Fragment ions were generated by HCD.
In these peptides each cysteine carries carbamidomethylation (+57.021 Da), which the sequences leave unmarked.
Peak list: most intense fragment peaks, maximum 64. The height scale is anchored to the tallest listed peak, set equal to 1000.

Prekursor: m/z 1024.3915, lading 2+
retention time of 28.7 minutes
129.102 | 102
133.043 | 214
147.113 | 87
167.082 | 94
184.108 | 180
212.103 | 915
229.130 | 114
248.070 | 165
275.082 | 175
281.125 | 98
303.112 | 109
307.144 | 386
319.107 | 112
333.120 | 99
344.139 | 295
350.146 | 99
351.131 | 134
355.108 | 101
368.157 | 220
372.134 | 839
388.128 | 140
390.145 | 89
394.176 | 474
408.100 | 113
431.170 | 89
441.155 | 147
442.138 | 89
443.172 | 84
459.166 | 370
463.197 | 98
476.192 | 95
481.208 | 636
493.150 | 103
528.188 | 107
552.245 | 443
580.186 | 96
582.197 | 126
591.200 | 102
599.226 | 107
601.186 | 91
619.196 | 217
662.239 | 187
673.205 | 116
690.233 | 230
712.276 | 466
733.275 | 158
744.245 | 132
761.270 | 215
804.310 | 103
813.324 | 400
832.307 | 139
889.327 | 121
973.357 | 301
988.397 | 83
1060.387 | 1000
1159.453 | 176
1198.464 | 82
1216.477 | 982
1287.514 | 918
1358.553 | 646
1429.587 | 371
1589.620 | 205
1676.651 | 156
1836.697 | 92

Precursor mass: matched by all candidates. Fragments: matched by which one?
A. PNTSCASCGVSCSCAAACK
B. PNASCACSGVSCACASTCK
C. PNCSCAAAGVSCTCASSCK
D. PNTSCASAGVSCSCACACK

C = PNCSCAAAGVSCTCASSCK. Matched ions (b and y): 4 for A, 6 for B, 26 for C and 4 for D.

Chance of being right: 0.99
Labelled peaks: 1060.39 (y9), 1216.48 (y11), 1287.51 (y12), 212.10 (b2), 372.13 (b3), 1358.55 (y13), 481.21 (y4), 394.18 (y3), 712.28 (y6), 552.25 (y5), 813.32 (y7), 307.14 (y2), 1429.59 (y14), 459.17 (b4), 973.36 (y8), 344.14 (a3), 690.23 (b6), 619.20 (b5), 761.27 (b7), 133.04 (immonium C(cam)), 1589.62 (y15), 662.24 (a6), 184.11 (a2), 1159.45 (y10), 275.08 (int NC), 248.07 (int CS), 733.28 (a7), 1676.65 (y16), 441.16 (b4-H2O), 832.31 (b8), 744.25 (b7-NH3), 889.33 (b9), 673.21 (b6-NH3), 408.10 (int CSC), 319.11 (int SCA), 303.11 (int CAA), 493.15 (int CTCA), 804.31 (a8), 591.20 (a5), 129.10 (y1-H2O), 355.11 (b3-NH3), 333.12 (int TCA), 463.20 (y4-H2O), 1836.70 (y17), 601.19 (b5-H2O), 390.15 (int SCAA), 442.14 (b4-NH3), 431.17 (a4), 147.11 (y1), 988.40 (b10), 1198.46 (y11-H2O)